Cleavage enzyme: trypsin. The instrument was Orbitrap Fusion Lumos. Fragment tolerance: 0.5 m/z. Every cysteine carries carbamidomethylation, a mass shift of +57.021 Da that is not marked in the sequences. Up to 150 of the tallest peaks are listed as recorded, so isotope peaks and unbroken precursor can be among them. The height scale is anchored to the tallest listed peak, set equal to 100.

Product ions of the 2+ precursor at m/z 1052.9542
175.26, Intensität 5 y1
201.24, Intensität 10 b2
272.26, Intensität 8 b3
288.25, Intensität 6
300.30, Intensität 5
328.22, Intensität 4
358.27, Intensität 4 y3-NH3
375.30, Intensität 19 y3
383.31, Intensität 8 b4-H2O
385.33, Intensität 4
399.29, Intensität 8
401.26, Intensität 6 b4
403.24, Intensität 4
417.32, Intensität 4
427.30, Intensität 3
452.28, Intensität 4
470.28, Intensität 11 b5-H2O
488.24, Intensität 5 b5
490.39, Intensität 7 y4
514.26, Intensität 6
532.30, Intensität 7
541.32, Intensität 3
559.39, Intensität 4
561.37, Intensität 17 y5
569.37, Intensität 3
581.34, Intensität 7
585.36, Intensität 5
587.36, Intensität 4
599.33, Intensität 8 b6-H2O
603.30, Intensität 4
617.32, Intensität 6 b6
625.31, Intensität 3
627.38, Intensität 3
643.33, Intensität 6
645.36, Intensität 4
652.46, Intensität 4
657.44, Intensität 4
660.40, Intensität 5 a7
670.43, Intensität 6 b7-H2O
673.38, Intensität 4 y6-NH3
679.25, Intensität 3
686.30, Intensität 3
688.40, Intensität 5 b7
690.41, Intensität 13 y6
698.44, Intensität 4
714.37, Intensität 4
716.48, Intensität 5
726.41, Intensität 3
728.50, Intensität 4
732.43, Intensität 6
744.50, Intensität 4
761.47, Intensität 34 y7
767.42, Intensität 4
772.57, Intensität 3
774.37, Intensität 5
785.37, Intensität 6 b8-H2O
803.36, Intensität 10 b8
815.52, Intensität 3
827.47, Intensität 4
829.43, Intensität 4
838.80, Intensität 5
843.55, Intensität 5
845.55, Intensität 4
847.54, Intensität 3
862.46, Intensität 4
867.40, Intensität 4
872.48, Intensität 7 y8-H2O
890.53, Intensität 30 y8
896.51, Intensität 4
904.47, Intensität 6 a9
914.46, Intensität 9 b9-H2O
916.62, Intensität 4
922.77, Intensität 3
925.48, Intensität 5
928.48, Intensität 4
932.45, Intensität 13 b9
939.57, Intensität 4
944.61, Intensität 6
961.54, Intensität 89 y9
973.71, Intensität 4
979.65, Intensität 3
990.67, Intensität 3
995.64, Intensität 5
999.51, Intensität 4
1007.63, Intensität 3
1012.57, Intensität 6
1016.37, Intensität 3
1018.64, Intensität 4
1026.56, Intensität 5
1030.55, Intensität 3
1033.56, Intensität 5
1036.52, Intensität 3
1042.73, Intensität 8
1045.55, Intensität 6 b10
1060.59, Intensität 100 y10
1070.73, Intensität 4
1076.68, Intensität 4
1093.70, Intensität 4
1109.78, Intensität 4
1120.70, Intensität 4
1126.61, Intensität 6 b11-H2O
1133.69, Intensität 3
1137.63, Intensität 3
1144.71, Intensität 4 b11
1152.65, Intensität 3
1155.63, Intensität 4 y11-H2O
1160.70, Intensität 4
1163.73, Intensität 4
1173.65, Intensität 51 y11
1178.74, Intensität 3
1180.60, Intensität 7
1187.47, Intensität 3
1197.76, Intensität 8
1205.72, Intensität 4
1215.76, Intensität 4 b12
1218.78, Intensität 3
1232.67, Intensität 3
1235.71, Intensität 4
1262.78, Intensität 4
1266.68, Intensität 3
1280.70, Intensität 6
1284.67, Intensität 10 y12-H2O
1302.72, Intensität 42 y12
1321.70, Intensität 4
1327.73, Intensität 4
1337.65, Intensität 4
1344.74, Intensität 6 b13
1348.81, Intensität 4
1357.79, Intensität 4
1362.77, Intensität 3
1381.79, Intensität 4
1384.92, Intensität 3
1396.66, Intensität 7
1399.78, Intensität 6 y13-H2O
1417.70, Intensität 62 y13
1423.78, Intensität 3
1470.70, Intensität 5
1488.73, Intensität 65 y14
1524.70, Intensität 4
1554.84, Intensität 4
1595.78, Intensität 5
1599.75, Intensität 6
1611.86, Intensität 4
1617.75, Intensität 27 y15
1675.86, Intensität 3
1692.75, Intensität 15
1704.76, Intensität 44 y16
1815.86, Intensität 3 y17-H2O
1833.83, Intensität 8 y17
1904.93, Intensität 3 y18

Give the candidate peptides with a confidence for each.
EAAESEADEIVAEAEADAER
Match probability: 90%
Alternatives: none in contention

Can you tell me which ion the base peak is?
The peak at m/z 1060.59 belongs to y10, i.e. the last 10 residues (VAEAEADAER), charge 1+.

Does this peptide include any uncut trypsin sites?
Count: 0.